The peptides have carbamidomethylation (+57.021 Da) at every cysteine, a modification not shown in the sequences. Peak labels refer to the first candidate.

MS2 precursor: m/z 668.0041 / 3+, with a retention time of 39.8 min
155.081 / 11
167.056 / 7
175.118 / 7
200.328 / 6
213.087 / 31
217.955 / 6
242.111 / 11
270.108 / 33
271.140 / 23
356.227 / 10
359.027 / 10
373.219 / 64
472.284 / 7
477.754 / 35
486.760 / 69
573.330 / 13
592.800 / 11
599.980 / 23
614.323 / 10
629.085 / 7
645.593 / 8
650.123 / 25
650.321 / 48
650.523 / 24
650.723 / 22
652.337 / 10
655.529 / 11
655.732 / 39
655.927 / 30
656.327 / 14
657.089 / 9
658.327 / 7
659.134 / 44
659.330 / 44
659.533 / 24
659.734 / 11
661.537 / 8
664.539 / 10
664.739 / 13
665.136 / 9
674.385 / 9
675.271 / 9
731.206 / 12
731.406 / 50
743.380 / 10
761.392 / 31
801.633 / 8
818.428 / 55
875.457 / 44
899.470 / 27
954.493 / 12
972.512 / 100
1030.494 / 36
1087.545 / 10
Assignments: 972.512: y10, 486.760: y10(2+), 373.219: y3, 818.428: b8, 731.406: y7, 875.457: y9, 1030.494: b10, 477.754: y10-H2O(2+), 270.108: int(GPD), 213.087: int(PD), 761.392: b7, 573.330: y5, 954.493: y10-H2O, 592.800: b12(2+), 155.081: int(GP), 242.111: int(PGS), 614.323: b6, 1087.545: y11, 356.227: b2, 743.380: b7-H2O, 674.385: y6, 175.118: y1, 472.284: y4
Proposed peptide: LK(+114.04)SGGGFGPDPGSGTTVPTR (confidence 99%)
Matched intensity: 55%
Organism: Mus musculus
Stretches of unproven order: L1-K2, S3-G6, P18-T19

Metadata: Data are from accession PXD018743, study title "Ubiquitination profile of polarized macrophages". Taxon: Mus musculus. Recorded for this sample: material: macrophages; treatment: interleukin-4; extract: K-ε-GG ubiquitin remnant peptide enrichment. The digestion used trypsin. Which instrument and fragmentation? Q Exactive and HCD.